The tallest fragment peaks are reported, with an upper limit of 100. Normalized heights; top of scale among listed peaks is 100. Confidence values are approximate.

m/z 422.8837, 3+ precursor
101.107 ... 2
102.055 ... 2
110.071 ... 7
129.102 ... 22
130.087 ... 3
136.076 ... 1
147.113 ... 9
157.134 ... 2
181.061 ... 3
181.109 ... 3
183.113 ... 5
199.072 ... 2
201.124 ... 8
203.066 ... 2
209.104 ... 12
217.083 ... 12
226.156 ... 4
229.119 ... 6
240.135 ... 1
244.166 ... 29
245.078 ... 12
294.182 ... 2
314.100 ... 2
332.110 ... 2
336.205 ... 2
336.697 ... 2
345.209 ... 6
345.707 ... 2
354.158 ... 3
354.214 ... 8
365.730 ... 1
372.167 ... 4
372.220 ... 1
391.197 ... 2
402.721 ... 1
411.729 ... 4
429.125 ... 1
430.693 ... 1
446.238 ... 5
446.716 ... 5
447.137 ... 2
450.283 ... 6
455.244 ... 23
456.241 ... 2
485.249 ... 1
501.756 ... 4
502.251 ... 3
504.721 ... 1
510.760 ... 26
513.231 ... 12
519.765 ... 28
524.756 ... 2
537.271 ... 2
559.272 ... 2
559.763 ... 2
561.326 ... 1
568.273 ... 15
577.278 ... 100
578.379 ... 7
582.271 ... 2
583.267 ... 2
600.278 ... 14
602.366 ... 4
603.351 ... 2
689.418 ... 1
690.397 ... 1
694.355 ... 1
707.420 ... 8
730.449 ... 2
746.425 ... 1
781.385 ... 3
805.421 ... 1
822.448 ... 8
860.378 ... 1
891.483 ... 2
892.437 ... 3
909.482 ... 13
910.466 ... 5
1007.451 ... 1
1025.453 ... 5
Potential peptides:
1. LDESDEKRFK [99%]
PTMs: none
Elemental formula: C54H87N15O20
Calculated mass: 1265.6252 Da
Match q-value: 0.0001
Neutral mass: 1265.629 Da
Marked peaks:
- 577.278: y9++
- 519.765: y8++
- 510.760: y8-H2O++
- 455.244: y7++
- 129.102: y1-H2O+
- 568.273: y9-H2O++
- 909.482: y7+
- 217.083: internal-ES
- 245.078: internal-DE
- 147.113: y1+
- 707.420: y5+
- 354.214: y5++
- 201.124: a2+
- 822.448: y6+
- 578.379: y4+
- 345.209: y5-H2O++
- 229.119: b2+
- 450.283: y3+
- 446.238: y7-H2O++
- 411.729: y6++
- 130.087: y1-NH3+
- 332.110: internal-DES
- 102.055: immonium E
- 199.072: internal-ES-H2O
- 101.107: immonium K
- 294.182: y2+
- 447.137: internal-DESD
- 203.066: internal-SD
- 314.100: internal-DES-H2O
- 402.721: y6-H2O++
- 805.421: y6-NH3+
- 690.397: y5-NH3+

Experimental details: Organisms in this study: Nitratidesulfovibrio vulgaris str. Hildenborough and Methanococcus maripaludis S2. Recorded for this sample: treatment: monoculture; material: whole cells; medium: CCMA medium, anaerobic, 37 °C; time: stationary phase. Digested with trypsin. Run on Orbitrap Exploris 480, fragmented with HCD.